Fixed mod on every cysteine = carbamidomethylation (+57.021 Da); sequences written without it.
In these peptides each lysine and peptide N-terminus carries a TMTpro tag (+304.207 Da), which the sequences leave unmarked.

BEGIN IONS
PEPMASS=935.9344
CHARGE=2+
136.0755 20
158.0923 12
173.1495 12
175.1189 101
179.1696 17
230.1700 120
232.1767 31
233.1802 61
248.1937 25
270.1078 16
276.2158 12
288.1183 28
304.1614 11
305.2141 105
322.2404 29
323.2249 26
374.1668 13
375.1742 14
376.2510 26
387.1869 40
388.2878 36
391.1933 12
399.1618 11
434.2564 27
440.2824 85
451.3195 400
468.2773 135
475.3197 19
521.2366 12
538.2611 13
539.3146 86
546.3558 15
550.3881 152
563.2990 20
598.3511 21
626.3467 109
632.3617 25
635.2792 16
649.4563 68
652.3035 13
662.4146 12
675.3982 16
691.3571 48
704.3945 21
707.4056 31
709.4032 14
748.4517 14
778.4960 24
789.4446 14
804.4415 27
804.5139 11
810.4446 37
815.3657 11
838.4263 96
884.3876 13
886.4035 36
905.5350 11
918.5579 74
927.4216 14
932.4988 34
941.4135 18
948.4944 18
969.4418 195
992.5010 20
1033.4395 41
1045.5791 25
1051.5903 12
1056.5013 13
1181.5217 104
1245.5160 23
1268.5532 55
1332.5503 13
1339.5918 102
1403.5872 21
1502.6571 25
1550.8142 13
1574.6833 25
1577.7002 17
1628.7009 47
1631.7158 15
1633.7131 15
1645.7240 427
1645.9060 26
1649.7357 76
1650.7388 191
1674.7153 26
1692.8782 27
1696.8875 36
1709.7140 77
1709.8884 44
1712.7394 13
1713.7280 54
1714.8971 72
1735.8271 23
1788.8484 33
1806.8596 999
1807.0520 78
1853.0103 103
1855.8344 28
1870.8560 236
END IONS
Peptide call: YASPDM[+15.9949]AYNFSER [99%]
PTMs: oxidation on M6
Elemental formula: C76[13C]7H120N18[15N]2O27S
Theoretical neutral mass: 1869.8528 Da
Bond coverage: 11 of 12
Peak assignments:
mz,ion
136.08,Imm-Y
158.09,y1-NH3+
175.12,y1+
304.16,y2+
305.21,cleaved tag
374.17,y3-NH3+
391.19,y3+
440.28,a1+
468.28,b1+
521.24,y4-NH3+
538.26,y4+
539.31,b2+
598.35,a3+
626.35,b3+
635.28,y5-NH3+
652.30,y5+
815.37,y6+
838.43,b5+
886.40,y7+
927.42,parent-NH3++
969.44,y8-CH4SO+
992.50,b7-CH4SO+
1033.44,y8+
1056.50,b7+
1181.52,y10-CH4SO+
1245.52,y10+
1268.55,y11-CH4SO+
1332.55,y11+
1339.59,y12-CH4SO+
1403.59,y12+
1870.86,parent+

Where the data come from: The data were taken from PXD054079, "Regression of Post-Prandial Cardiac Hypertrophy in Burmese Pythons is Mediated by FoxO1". The sample derives from Python bivittatus. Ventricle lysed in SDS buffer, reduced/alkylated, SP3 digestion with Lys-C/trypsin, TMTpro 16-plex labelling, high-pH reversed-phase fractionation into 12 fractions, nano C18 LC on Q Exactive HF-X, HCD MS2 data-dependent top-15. Sample details: material: heart ventricle tissue; mixed: pooled feeding timepoints (TMT multiplex). Proteolytic enzyme: trypsin. Data acquired on Q Exactive HF-X. Fragments with a clear isotope pattern were recalculated as singly charged ions.